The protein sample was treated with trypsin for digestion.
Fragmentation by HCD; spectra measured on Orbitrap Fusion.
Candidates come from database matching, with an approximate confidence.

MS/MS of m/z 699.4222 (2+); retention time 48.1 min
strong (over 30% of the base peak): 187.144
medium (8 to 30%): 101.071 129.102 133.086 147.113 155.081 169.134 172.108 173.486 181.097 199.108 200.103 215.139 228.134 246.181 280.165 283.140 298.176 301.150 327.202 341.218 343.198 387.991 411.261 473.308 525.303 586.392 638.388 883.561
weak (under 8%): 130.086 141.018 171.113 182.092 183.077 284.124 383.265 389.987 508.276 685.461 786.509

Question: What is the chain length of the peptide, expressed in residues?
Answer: 13 residues in total.

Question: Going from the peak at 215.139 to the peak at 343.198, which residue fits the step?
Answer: The spacing of 128.059 matches glutamine (Q), whose residue mass is 128.059.

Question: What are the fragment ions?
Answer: 187.144: a2 | 101.071: imm Q | 280.165: internal PTV-18 | 298.176: internal PTV | 883.561: y8 | 343.198: b3 | 215.139: b2 | 473.308: y4 | 525.303: internal PTVIN | 586.392: y5 | 638.388: internal PTVINL | 327.202: internal VIN | 411.261: internal PTVI | 129.102: y1-18 | 301.150: internal QAT | 283.140: internal QAT-18 | 341.218: internal INL | 147.113: y1 | 246.181: y2 | 130.086: y1-17 | 786.509: y7 | 685.461: y6

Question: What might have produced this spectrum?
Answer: TIQATPTVINLVK
Confidence in the match: high

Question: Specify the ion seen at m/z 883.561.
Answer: The ion y8 gives the peak at m/z 883.561; it corresponds to the last 8 residues (PTVINLVK), charge 1+.

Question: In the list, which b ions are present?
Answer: b2 and b3.

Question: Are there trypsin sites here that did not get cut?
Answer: Zero missed sites.

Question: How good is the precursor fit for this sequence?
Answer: The expected m/z is 699.4218, making the error +0.6 ppm.